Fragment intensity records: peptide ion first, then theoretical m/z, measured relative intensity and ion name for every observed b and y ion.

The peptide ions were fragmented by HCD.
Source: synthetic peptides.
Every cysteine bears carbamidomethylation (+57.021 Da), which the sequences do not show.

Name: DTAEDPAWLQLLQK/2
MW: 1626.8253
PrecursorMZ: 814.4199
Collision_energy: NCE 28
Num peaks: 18
147.113 38 y_1
217.082 21 b_2
275.171 15 y_2
288.119 15 b_3
388.255 15 y_3
417.162 21 b_4
501.340 18 y_4
532.189 24 b_5
548.829 32 y_9²⁺
606.343 9 y_10²⁺
629.398 24 y_5
700.278 12 b_7
742.482 35 y_6
886.358 12 b_8
928.561 26 y_7
1096.651 100 y_9
1127.500 6 b_10
1211.678 32 y_10

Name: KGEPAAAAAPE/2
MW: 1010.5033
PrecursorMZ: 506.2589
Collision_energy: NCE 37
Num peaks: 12
148.060 2 y_1
186.124 2 b_2
245.113 100 y_2
315.166 4 b_3
316.150 3 y_3
412.219 2 b_4
483.256 3 b_5
554.293 5 b_6
625.330 10 b_7
696.367 13 b_8
767.405 16 b_9
864.457 3 b_10

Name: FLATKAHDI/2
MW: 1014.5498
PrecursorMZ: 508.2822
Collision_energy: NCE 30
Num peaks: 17
132.102 5 y_1
247.129 9 y_2
261.160 45 b_2
292.164 2 y_5²⁺
332.197 6 b_3
378.206 18 y_7²⁺
384.188 13 y_3
385.221 3 b_7²⁺
434.748 23 y_8²⁺
442.735 20 b_8²⁺
455.225 9 y_4
583.320 10 y_5
684.367 25 y_6
755.405 100 y_7
769.436 5 b_7
868.489 9 y_8
884.462 3 b_8

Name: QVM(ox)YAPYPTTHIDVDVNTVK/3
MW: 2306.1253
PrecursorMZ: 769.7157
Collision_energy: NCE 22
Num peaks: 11
228.134 9 b_2
375.170 4 b_3
538.233 2 b_4
609.270 7 b_5
719.880 15 y_13²⁺
801.412 2 y_14²⁺
849.938 100 y_15²⁺
885.457 20 y_16²⁺
889.463 4 y_8
966.989 17 y_17²⁺
1040.506 17 y_18²⁺

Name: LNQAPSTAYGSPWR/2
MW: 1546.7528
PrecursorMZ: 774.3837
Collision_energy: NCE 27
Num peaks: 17
175.119 1 y_1
228.134 8 b_2
356.193 25 b_3
427.230 22 b_4
458.251 6 y_3
545.283 2 y_4
561.272 10 y_10²⁺
596.791 3 y_11²⁺
602.305 7 y_5
660.820 3 y_12²⁺
765.368 10 y_6
836.405 6 y_7
937.453 4 y_8
1024.485 4 y_9
1121.537 100 y_10
1192.575 18 y_11
1320.633 4 y_12

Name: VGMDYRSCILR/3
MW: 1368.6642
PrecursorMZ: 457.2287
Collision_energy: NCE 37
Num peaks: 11
157.097 5 b_2
175.119 29 y_1
288.203 4 y_2
401.287 3 y_3
402.729 3 y_6²⁺
484.261 100 y_7²⁺
541.774 10 y_8²⁺
561.318 4 y_4
607.294 6 y_9²⁺
635.805 54 y_10²⁺
648.350 22 y_5

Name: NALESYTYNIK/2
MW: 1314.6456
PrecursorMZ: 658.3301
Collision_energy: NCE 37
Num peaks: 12
147.113 18 y_1
186.087 100 b_2
260.197 19 y_2
299.171 71 b_3
374.240 45 y_3
428.214 2 b_4
537.303 32 y_4
638.351 27 y_5
801.414 13 y_6
888.446 32 y_7
1017.489 26 y_8
1130.573 10 y_9

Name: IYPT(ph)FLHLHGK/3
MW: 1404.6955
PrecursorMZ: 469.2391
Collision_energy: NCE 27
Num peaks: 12
147.113 10 y_1
204.134 16 y_2
277.155 41 b_2
296.172 3 y_5²⁺
341.193 19 y_3
426.248 7 y_7²⁺
454.277 11 y_4
565.281 100 y_9²⁺
591.336 23 y_5
646.813 32 y_10²⁺
704.420 14 y_6
851.489 21 y_7

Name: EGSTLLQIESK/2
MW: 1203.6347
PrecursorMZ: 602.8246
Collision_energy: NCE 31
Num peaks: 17
147.113 15 y_1
187.071 9 b_2
234.145 38 y_2
274.103 3 b_3
363.187 25 y_3
375.151 4 b_4
415.753 1 y_7²⁺
466.277 1 y_8²⁺
476.271 35 y_4
488.235 2 b_5
601.319 2 b_6
604.330 53 y_5
717.414 100 y_6
830.498 56 y_7
931.546 12 y_8
1018.578 7 y_9
1075.599 4 y_10